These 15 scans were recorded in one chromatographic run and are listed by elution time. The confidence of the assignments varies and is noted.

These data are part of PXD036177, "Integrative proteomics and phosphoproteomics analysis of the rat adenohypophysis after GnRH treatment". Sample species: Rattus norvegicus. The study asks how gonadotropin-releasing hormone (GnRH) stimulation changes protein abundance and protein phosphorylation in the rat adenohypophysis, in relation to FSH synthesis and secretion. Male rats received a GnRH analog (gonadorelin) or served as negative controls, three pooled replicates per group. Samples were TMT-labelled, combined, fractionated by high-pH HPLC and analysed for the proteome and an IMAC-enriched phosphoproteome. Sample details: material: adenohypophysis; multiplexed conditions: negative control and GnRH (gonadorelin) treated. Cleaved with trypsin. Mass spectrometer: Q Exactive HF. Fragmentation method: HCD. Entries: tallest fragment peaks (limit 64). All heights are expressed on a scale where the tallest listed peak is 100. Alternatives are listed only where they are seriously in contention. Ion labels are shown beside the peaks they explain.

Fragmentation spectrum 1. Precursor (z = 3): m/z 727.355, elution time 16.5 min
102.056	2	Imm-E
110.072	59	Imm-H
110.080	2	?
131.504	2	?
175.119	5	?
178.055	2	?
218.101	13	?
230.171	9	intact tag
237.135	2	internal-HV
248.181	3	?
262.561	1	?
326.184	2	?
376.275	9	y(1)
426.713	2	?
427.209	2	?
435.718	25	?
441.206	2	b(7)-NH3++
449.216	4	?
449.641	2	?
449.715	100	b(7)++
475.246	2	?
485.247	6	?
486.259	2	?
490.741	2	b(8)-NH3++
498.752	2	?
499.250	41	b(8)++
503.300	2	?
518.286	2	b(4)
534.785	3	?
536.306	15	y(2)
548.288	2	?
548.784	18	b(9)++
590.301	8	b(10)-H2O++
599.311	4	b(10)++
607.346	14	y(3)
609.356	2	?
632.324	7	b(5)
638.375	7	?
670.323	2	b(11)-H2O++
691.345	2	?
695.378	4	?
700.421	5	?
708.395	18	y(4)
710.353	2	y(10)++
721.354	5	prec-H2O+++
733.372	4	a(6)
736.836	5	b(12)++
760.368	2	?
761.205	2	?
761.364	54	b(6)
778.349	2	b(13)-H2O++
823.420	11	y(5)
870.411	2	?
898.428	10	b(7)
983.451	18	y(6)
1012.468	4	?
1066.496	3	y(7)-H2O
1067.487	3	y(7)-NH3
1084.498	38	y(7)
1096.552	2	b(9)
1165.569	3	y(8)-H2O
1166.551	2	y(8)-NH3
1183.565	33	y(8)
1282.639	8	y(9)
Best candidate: (+229.16)-GSGSNEHVVTC(+57.02)DTAC(+57.02)K(+229.16) (very high, 99%)

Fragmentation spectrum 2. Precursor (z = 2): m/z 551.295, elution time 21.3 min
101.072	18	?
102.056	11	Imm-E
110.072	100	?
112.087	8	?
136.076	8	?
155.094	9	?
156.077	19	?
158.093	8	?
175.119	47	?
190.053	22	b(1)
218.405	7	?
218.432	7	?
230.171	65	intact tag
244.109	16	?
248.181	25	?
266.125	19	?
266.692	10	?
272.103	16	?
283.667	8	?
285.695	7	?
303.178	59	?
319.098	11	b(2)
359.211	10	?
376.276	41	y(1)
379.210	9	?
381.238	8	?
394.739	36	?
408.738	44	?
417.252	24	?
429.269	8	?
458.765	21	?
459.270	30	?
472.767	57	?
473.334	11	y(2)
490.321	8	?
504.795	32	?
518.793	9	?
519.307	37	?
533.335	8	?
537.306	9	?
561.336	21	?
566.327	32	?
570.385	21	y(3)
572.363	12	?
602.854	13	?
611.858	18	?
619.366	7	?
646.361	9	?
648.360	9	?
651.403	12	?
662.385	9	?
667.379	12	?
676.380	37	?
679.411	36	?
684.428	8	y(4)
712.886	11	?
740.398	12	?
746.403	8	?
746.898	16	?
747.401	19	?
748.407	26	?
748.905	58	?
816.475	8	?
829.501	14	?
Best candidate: (+42.01)-M(+15.99)EVNPPK(+229.16) (high, 90%)

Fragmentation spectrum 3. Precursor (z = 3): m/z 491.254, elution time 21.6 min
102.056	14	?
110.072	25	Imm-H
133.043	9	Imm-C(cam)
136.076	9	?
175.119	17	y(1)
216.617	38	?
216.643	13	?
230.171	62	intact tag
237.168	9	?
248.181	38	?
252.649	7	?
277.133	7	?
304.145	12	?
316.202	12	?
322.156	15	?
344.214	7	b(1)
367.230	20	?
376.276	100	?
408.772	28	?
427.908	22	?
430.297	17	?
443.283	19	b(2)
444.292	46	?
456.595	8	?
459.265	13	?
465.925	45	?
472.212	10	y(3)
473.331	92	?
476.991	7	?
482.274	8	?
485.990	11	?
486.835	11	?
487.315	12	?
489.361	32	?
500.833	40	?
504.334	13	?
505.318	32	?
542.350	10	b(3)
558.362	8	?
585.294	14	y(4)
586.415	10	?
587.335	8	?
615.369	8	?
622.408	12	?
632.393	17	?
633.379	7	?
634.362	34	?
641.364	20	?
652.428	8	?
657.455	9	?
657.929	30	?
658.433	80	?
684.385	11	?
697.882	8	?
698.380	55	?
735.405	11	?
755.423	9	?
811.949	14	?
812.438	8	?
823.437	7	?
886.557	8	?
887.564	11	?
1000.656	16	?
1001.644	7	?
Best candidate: (+229.16)-NVVNC(+57.02)ALC(+57.02)HR (high, 90%)
Probably mixed in: (+229.16)-K(+229.16)TQALPK(+229.16)/3 at m/z 491.66, with 376.28 y(1), 473.33 y(2), 586.42 y(3), 657.46 y(4), 886.56 y(6), 1000.66 b(5)

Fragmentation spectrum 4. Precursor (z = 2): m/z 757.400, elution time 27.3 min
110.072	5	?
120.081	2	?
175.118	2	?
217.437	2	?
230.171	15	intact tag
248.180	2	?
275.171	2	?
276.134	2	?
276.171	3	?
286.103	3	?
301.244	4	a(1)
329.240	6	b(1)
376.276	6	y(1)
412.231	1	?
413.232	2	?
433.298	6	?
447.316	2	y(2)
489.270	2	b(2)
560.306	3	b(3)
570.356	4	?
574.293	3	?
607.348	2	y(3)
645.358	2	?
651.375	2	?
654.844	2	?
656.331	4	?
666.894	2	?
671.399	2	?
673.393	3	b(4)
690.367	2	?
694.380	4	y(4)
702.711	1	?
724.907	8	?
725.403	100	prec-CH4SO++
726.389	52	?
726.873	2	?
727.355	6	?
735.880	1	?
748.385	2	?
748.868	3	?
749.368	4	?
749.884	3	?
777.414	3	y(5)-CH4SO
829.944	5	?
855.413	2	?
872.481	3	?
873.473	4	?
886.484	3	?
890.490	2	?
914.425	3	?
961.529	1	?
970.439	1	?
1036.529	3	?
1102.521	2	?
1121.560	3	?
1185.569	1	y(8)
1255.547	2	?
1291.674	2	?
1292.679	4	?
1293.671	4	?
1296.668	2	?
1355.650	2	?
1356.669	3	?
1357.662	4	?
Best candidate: (+229.16)-VC(+57.02)ALM(+15.99)SC(+57.02)AK(+229.16) (high, 90%)

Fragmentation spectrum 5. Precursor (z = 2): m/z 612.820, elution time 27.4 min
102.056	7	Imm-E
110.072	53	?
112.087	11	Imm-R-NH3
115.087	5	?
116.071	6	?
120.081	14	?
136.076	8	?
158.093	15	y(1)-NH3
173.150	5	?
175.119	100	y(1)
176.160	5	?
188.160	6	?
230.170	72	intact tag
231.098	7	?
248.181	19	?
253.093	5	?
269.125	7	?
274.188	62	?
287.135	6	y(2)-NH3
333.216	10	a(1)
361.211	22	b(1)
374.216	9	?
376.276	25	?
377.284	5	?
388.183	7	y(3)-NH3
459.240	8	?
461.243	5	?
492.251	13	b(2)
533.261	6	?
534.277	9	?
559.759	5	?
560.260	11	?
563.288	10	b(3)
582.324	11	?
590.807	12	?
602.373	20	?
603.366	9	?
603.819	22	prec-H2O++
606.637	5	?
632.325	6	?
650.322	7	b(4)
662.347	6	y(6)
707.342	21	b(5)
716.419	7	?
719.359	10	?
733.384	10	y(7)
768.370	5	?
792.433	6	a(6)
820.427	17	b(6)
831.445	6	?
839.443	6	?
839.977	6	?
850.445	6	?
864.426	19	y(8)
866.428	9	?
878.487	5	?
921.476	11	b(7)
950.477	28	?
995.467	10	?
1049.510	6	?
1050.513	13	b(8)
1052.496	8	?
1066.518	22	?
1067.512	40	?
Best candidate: (+229.16)-MMASGLTER (very high, 99%)

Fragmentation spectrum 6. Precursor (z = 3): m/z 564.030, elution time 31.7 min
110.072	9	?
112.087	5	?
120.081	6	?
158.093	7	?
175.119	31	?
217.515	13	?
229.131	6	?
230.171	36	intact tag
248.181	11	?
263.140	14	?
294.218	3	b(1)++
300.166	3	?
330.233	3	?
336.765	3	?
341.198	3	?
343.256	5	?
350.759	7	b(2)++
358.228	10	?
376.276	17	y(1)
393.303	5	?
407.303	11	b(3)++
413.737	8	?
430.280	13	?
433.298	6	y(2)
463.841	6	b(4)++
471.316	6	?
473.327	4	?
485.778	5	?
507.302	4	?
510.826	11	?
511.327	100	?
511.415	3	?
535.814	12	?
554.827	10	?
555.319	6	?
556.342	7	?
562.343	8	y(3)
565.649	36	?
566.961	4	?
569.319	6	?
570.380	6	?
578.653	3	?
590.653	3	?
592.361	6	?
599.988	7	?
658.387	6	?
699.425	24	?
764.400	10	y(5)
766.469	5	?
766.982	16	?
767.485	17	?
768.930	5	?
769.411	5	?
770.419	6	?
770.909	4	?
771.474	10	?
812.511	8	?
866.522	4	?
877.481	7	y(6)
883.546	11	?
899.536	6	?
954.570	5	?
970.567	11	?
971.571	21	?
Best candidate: (+229.16)-K(+229.16)IILSDEGK(+229.16) (high, 90%)

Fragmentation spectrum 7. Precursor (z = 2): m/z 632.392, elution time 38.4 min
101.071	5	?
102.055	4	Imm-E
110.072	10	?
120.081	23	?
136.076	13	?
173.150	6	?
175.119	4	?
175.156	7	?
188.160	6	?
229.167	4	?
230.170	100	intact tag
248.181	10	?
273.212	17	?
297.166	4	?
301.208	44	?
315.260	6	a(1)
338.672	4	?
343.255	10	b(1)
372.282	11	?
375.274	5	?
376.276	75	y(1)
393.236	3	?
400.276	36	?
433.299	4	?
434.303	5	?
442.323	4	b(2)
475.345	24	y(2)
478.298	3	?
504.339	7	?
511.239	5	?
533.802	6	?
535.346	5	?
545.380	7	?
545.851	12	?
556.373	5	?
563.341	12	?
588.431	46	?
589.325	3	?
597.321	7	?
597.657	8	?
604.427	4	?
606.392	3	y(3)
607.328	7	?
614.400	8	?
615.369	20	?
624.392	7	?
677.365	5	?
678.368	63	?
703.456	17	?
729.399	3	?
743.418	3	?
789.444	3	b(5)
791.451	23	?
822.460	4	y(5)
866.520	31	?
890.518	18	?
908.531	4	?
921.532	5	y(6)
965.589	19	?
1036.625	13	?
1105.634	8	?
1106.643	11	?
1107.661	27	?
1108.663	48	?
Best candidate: (+229.16)-LVSEMVK(+229.16) (high, 90%)

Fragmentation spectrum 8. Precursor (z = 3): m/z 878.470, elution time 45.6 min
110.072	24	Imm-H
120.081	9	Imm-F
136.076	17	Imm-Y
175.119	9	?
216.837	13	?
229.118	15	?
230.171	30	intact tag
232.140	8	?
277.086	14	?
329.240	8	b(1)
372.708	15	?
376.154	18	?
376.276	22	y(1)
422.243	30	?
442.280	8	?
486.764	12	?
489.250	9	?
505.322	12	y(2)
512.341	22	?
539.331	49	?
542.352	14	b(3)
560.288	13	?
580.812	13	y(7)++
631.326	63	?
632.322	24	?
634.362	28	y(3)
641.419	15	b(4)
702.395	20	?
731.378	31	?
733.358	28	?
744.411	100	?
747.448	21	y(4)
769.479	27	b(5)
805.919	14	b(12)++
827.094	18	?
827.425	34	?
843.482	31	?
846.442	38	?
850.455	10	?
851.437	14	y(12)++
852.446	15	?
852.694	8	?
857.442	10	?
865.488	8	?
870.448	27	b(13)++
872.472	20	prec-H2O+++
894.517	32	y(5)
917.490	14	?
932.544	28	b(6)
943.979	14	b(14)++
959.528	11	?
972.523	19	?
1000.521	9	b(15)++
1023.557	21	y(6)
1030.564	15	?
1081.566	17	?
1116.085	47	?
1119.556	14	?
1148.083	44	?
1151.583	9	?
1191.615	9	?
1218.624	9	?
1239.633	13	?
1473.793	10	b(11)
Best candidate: (+229.16)-VNVVQYPELSDHEFIEEK(+229.16) (very high, 99%)
Probably mixed in: (+229.16)-SSEEALIAPPDAVAVDC(+57.02)K(+229.16)DPDDVVPVGQR/4 at m/z 877.71, with 175.12 y(1), 733.36 b(5), 846.44 b(6), 959.53 b(7), 1030.56 b(8), 1081.57 y(10)

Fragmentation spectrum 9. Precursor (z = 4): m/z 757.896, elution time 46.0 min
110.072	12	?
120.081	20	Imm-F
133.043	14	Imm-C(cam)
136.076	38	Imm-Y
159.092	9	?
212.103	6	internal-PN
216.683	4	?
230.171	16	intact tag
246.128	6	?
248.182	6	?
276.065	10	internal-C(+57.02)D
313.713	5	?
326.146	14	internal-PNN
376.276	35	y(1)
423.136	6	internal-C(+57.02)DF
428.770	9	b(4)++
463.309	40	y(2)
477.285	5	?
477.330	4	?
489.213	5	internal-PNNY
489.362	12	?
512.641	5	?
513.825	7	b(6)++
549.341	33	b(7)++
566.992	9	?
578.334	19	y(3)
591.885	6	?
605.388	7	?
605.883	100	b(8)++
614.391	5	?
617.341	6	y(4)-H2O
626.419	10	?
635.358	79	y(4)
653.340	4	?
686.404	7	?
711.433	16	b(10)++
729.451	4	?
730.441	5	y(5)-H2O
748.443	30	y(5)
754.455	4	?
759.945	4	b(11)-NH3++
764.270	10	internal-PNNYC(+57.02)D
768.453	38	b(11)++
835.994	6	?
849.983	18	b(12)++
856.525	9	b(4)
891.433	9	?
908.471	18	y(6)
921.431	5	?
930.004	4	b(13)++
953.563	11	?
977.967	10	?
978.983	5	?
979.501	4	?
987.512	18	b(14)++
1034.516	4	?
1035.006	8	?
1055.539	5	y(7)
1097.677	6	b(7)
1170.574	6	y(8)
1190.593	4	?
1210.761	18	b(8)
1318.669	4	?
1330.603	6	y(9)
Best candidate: (+229.16)-K(+229.16)GPDGLALPNNYC(+57.02)DFC(+57.02)LGDSK(+229.16) (very high, 99%)

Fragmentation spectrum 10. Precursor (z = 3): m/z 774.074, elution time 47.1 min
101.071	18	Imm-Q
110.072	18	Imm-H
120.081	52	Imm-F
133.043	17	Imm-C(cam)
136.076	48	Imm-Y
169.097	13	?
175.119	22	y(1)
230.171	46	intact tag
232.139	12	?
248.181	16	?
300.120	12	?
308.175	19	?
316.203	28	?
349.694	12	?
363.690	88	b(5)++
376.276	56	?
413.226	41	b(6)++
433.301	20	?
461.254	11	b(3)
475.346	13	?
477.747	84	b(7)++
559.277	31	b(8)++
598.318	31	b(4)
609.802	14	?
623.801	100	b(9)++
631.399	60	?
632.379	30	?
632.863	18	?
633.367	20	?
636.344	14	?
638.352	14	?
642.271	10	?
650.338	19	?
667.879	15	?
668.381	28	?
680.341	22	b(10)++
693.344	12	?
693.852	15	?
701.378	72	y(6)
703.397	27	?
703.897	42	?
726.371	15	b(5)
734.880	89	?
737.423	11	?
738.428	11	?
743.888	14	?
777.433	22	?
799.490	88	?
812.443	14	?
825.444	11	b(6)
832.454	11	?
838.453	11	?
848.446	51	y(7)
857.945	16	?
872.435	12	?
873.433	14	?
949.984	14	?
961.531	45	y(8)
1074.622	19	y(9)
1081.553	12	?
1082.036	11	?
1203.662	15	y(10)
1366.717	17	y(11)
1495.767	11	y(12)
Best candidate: (+229.16)-GSSHQVEYEILFPGC(+57.02)VLR (very high, 99%)

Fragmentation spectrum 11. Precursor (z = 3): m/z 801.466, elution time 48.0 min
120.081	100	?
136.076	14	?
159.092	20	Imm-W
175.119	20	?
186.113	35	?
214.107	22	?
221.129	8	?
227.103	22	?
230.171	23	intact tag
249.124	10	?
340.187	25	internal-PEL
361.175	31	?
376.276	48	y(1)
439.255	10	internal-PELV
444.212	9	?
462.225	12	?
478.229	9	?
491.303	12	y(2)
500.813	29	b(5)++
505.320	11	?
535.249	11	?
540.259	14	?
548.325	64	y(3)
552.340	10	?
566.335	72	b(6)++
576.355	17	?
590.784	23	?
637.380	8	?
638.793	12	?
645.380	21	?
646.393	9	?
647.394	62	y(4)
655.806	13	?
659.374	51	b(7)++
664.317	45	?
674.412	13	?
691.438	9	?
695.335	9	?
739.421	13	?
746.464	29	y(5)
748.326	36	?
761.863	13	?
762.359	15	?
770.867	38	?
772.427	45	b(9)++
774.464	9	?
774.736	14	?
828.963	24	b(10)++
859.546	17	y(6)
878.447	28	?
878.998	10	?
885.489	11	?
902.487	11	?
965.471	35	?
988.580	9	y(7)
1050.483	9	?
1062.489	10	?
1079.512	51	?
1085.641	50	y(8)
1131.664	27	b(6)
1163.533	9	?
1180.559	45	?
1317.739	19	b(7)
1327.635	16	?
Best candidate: (+229.16)-K(+229.16)NEGLMWPELVVGDK(+229.16) (very high, 99%)

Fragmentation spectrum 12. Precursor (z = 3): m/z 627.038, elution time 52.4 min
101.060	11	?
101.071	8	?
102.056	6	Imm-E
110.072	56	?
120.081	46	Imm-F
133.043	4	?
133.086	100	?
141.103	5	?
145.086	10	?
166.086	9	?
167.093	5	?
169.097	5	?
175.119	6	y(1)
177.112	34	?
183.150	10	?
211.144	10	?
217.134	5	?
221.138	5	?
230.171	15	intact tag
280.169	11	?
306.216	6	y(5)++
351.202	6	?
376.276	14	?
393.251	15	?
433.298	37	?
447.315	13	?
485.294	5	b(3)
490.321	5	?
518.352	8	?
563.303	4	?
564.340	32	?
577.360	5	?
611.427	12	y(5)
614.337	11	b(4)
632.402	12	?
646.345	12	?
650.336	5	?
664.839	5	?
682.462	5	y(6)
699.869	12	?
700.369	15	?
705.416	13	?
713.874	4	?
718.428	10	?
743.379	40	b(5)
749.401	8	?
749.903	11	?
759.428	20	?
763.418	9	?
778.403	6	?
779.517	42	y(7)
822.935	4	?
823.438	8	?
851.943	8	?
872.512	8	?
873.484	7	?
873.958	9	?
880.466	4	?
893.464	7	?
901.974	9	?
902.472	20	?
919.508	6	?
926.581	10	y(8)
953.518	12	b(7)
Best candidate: (+229.16)-SPAEEPLFPAPLLLR (very high, 99%)

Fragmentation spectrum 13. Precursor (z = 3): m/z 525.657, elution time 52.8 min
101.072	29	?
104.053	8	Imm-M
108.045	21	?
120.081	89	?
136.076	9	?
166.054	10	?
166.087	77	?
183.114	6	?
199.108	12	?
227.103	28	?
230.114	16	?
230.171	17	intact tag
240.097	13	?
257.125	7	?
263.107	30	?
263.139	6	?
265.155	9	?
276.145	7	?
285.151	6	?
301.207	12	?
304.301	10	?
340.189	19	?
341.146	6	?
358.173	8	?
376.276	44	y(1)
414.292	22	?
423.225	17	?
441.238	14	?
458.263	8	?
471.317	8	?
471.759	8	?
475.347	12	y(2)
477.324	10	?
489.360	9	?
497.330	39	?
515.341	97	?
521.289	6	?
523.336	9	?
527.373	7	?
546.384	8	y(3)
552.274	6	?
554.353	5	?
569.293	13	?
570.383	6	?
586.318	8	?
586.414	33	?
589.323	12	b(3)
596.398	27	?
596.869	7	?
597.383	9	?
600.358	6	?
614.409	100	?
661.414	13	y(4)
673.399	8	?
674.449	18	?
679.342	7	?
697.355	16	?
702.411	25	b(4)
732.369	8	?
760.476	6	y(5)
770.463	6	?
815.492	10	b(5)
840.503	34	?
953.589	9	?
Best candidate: (+229.16)-VMEIIVDAVK(+229.16) (high, 90%)

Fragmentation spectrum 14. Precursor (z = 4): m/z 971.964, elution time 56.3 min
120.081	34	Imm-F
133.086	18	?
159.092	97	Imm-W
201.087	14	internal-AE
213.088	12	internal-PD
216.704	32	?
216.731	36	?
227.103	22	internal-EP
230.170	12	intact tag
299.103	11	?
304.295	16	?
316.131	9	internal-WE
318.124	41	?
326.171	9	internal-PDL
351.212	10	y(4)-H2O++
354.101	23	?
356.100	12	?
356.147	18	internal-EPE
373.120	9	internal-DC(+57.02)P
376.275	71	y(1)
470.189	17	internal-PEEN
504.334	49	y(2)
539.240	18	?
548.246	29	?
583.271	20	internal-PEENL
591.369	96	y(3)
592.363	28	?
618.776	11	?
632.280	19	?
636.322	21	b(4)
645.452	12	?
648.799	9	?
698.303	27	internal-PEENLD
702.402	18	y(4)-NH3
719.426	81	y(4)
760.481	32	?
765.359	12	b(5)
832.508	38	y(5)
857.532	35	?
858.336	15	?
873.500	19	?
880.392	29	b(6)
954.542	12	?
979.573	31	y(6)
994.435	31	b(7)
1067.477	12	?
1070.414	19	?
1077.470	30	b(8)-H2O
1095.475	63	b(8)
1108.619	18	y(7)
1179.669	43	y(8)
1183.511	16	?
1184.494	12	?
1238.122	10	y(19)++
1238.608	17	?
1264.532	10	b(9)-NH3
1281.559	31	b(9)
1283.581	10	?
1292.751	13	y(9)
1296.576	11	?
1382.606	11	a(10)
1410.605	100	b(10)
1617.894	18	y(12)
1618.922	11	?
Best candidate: (+229.16)-GFSDEDNTWEPEENLDC(+57.02)PDLIAEFLQSQK(+229.16) (very high, 99%)

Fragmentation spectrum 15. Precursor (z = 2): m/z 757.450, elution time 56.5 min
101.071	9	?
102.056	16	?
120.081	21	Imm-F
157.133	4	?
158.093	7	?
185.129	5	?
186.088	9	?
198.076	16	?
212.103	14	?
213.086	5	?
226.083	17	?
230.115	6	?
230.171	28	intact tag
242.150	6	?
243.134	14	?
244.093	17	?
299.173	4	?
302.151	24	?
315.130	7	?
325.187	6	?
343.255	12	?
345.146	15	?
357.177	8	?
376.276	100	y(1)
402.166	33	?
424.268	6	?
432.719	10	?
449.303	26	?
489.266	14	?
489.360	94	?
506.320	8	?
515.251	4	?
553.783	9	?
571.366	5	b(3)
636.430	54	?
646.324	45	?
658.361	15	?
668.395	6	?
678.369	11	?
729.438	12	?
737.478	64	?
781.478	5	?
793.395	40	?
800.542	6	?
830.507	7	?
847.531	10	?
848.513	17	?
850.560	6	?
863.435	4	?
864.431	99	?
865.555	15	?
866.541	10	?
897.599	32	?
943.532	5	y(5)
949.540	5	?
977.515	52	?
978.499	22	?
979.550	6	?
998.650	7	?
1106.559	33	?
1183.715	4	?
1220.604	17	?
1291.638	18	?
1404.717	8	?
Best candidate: (+229.16)-DLLWFFSK(+229.16) (very low, 35%) / (+229.16)-LM(+15.99)ARC(+57.02)FLK(+229.16) isolated at M+1 (very low, 5%)
Probably mixed in: (+229.16)-LYGDDALENALQTFIK(+229.16)/3 at m/z 757.09, with 489.36 y(2), 506.32 b(2), 636.43 y(3), 678.37 b(4), 737.48 y(4), 793.40 b(5), 864.43 b(6), 977.52 b(7), 1106.56 b(8), 1220.60 b(9), 1291.64 b(10), 1404.72 b(11)